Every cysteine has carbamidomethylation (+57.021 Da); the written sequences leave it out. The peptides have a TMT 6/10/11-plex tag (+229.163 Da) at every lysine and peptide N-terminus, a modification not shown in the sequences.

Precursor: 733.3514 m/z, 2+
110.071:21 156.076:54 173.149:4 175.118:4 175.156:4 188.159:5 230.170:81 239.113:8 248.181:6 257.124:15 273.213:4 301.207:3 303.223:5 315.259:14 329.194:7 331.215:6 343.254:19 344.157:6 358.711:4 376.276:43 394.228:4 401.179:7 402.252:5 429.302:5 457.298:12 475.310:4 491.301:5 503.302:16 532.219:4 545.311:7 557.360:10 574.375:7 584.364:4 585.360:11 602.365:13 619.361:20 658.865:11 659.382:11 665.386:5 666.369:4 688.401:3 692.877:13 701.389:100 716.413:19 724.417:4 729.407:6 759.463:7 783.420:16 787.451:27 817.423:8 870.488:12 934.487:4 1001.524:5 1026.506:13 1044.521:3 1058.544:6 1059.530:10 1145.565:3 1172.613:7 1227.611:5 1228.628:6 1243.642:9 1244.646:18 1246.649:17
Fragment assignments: H immonium (110.071), y(1) (156.076), tag ion (230.170), y(2)-H2O (239.113), y(2) (257.124), a(1) (303.223), b(1) (331.215), y(3) (344.157), y(4) (401.179), b(2) (402.252), a(3) (475.310), b(3) (503.302), y(5) (532.219), a(4) (574.375), b(4)-H2O (584.364), b(4) (602.365), b(6) (716.413), b(7) (787.451), b(8)-CH4SO (870.488), b(8) (934.487), b(9)-CH4SO (1001.524), b(10)-CH4SO (1058.544)
Proposed sequence: TATVGGAM[Oxidation]MGSTH
Confidence: 0.99
Error: -1.5 ppm
Explained intensity: 41%
Backbone bonds with an ion: 11 of 12
Precursor neutral mass: 1464.688 Da
Peptide ends: one end was not made by the enzyme
Order not shown by the fragments: none

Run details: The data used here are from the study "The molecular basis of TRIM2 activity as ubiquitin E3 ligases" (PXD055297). Species in the dataset: Homo sapiens and Mus musculus. Protein cleavage by trypsin. Spectra were acquired by HCD fragmentation.